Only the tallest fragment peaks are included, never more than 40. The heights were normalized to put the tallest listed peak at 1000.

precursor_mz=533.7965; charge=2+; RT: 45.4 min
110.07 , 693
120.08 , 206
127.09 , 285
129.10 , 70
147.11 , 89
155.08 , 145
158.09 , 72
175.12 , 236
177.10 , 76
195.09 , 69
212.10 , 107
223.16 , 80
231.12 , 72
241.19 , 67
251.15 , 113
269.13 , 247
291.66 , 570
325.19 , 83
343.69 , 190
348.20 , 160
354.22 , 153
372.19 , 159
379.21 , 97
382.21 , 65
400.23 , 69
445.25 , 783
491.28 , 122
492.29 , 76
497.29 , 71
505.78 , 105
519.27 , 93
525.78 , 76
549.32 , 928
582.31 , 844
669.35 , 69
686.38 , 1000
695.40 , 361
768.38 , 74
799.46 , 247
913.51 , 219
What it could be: {"[Gln->pyro-Glu]-QFILHGNVR": 0.99}
PTMs: cyclisation to pyroglutamate on the N-terminus
Formula: C49H75N15O12
Theoretical neutral mass: 1065.5720 Da
Cleavages seen: 4 of 8
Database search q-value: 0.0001
Neutral mass: 1065.578 Da
Stretches of unproven order: Q1-I3, G6-V8
Fragment assignments: y1 175.12 | y4 445.25 | y5 582.31 | y5 2+ 291.66 | y6 695.40 | y6 2+ 348.20 | b3 372.19 | y1-NH3 158.09 | a2 231.12 | int(HG) 195.09 | int(LH-CO) 223.16 | int(LH) 251.15 | H immonium 110.07 | F immonium 120.08

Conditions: Sample source (organism): Saccharomyces cerevisiae. Conditions of this sample: material: mitochondria; genotype: fmp40 deletion; method: Orbitrap Exploris 480, DDA positive mode. Protease for the digest: trypsin. Precursor fragmentation: HCD.